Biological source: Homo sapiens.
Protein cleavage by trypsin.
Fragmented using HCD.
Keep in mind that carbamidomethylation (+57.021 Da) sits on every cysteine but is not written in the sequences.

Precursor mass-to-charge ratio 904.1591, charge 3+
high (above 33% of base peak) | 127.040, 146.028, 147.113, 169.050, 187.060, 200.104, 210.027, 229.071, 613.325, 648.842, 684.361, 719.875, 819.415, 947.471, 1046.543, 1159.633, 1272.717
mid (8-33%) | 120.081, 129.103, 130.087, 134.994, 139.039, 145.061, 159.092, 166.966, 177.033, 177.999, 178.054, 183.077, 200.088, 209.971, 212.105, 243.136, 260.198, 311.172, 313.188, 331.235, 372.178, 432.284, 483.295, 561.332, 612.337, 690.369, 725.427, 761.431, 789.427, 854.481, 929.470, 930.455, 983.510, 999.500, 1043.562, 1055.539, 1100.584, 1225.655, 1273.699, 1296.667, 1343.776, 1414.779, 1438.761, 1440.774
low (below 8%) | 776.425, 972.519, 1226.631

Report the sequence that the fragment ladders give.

In neutral form, the 3+ precursor at m/z 904.1591 has a mass of 2709.455 Da.

y ladder from the C-terminus, baseline water + proton = 19.018:
y1 147.113: +128.095 = K
y2 260.198: +113.085 = L/I
y3 331.235: +71.037 = A
y4 432.284: +101.049 = T
y5 561.332: +129.048 = E
y6 690.369: +129.037 = E
y7 819.415: +129.046 = E
y8 947.471: +128.056 = Q
y9 1046.543: +99.072 = V
y10 1159.633: +113.090 = L/I
y11 1272.717: +113.084 = L/I
y13 1414.779: +142.062 = a mass that would fit A + A
From the end of the y ladder to the whole peptide (MH+): 1295.68 = an open gap

For the b series, read from the N-terminus and start from a proton (1.007):
b2 200.104: +199.097 = possibly A + Q (order not shown)
b3 313.188: +113.084 = L/I
b5 483.295: +170.107 = possibly A + V, or G + L/I (order not shown)
b6 612.337: +129.042 = E
b7 725.427: +113.090 = L/I
b9 983.510: +258.083 = a mass that would fit E + E
b ion 1296.667: +313.157 = an open gap
b ion 1438.761: +142.094 = a mass that would fit A + A

Together the steps give {199.097}L{170.107}EL{258.083}{313.157}{142.094}LLVQEEETALK, with each open stretch written as its mass. I and L are not distinguished.

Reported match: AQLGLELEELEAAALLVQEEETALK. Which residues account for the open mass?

AQ accounts for the 199.097 gap (calc. 199.096).
GL accounts for the 170.107 gap (calc. 170.106).
EE accounts for the 258.083 gap (calc. 258.085).
LEA accounts for the 313.157 gap (calc. 313.164).
AA accounts for the 142.094 gap (calc. 142.074).
Total: 2709.432 Da calculated, 2709.455 Da from the precursor.

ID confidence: very high, 99%
Assignments:
147.113	y1
260.198	y2
331.235	y3
432.284	y4
561.332	y5
690.369	y6
819.415	y7
947.471	y8
1046.543	y9
1159.633	y10
1272.717	y11
1414.779	y13
200.104	b2
313.188	b3
483.295	b5
612.337	b6
725.427	b7
983.510	b9
1296.667	b12
1438.761	b14
129.103	y1-H2O
130.087	y1-NH3
929.470	y8-H2O
930.455	y8-NH3
183.077	b2-NH3
243.136	internal LE
372.178	internal ELE